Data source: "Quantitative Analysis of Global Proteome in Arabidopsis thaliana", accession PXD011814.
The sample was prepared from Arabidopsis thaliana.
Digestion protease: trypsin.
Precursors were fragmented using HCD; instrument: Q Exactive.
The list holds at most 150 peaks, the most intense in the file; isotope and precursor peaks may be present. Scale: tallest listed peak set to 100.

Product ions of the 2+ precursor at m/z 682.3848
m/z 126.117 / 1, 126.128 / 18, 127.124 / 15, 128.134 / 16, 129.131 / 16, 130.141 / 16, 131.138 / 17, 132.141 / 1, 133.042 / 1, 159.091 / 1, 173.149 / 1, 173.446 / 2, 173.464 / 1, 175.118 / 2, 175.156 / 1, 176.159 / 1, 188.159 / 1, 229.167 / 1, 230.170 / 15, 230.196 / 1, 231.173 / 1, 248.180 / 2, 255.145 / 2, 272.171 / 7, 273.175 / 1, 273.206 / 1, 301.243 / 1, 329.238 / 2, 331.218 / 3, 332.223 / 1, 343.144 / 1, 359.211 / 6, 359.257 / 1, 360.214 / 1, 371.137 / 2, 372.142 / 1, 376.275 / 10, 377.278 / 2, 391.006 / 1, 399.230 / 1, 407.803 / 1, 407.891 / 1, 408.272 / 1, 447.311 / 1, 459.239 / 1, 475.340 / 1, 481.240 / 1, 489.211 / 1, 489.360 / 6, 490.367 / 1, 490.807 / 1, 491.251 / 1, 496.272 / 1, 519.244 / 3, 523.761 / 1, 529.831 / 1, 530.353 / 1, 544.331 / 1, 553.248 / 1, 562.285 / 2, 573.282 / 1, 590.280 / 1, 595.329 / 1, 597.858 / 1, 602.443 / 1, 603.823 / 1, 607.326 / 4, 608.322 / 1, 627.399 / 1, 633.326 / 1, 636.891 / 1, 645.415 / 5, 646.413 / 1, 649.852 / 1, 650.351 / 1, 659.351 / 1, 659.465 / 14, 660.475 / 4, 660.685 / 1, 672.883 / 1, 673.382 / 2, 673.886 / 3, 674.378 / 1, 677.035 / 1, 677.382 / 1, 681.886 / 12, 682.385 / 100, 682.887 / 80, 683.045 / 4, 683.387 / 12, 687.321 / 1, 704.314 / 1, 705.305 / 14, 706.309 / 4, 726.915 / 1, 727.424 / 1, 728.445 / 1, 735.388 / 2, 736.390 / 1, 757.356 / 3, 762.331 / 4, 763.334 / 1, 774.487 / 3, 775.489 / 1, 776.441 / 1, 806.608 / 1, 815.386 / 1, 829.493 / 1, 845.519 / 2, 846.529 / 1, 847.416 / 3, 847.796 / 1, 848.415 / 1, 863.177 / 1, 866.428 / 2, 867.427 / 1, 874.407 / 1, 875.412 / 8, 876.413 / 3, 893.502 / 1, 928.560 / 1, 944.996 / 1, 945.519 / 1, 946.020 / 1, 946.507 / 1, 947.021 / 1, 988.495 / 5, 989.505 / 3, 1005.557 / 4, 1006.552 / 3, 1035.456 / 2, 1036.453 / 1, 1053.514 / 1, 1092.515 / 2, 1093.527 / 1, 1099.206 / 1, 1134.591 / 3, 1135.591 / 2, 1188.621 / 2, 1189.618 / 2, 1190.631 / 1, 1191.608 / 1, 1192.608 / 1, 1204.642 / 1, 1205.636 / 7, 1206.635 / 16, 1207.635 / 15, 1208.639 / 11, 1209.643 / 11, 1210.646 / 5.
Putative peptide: (tmt)-EC(cam)ADGIIK(tmt) (prob. 0.99)
Modified residues: a TMT 6/10/11-plex tag on the N-terminus, carbamidomethylation on C2 and a TMT 6/10/11-plex tag on K8
Calculated monoisotopic mass: 1362.7583 Da
Share of listed intensity explained: 70%
Precursor neutral mass: 1362.755 Da
Matched peaks:
126.117,reporter
126.128,reporter
127.124,reporter
128.134,reporter
129.131,reporter
130.141,reporter
131.138,reporter
132.141,reporter isotope
133.042,immonium C(cam)
230.170,tag ion
231.173,tag ion isotope
331.218,a1
332.223,a1 isotope
359.211,b1
360.214,b1 isotope
376.275,y1
377.278,y1 isotope
489.360,y2
490.367,y2 isotope
491.251,a2
519.244,b2
562.285,a3
590.280,b3
602.443,y3
659.465,y4
660.475,y4 isotope
673.382,prec-H2O++
682.385,prec++
682.887,prec++ isotope
683.387,prec++ 2nd isotope
705.305,b4
706.309,b4 isotope
762.331,b5
763.334,b5 isotope
774.487,y5
775.489,y5 isotope
845.519,y6
846.529,y6 isotope
847.416,a6
848.415,a6 isotope
875.412,b6
876.413,b6 isotope
988.495,b7
989.505,b7 isotope
1005.557,y7
1006.552,y7 isotope